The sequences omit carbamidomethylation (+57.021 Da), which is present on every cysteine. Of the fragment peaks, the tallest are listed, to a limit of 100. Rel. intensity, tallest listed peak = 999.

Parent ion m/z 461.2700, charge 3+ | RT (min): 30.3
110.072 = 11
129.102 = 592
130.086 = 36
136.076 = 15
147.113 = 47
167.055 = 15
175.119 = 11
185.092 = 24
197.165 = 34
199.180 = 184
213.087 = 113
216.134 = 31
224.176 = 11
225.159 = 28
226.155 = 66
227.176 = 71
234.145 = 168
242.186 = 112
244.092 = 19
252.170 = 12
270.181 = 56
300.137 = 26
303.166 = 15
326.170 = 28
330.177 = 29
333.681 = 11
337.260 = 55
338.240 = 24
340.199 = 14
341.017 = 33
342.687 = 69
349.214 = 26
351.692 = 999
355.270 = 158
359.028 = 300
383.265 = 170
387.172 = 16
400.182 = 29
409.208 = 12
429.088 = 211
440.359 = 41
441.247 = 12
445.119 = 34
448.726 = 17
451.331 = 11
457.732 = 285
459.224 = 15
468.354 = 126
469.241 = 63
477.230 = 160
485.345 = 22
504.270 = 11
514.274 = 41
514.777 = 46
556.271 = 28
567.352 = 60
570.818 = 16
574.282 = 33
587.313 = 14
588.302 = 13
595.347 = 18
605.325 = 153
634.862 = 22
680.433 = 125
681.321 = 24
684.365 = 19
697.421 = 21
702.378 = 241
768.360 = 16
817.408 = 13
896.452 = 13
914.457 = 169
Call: LKLIPDPKNESK - 0.90
Mods: none
Molecular formula: C62H108N16O19
Precursor mass error: -6.9 ppm
Intensity explained: 79%
Neutral mass: 1380.788 Da
Residues whose order the peaks leave open: N9-E10
Fragment ions: y1-H2O+ 129.102, y1-NH3+ 130.086, y1+ 147.113, int PD-CO 185.092, int LI-CO 199.180, int PD 213.087, y2-H2O+ 216.134, b2-H2O+ 224.176, b2-NH3+ 225.159, int PK 226.155, int LI 227.176, y2+ 234.145, b2+ 242.186, int NE 244.092, y5++ 303.166, int IPD 326.170, b3-H2O+ 337.260, b3-NH3+ 338.240, int PKN 340.199, y6-H2O++ 342.687, y6++ 351.692, b3+ 355.270, y7++ 409.208, a4+ 440.359, y8-H2O++ 448.726, b4-NH3+ 451.331, y8++ 457.732, y4-H2O+ 459.224, b4+ 468.354, int PKNE 469.241, y4+ 477.230, y9++ 514.274, y9++ isotope 514.777, int PKNES 556.271, y10++ 570.818, y5-H2O+ 587.313, y5-NH3+ 588.302, y5+ 605.325, y11++ 634.862, b6+ 680.433, int PDPKNE 681.321, y6-H2O+ 684.365, y6+ 702.378, y7+ 817.408, y8-H2O+ 896.452, y8+ 914.457

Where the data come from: Biological source: Homo sapiens. Enzyme: trypsin. Which fragmentation method? HCD.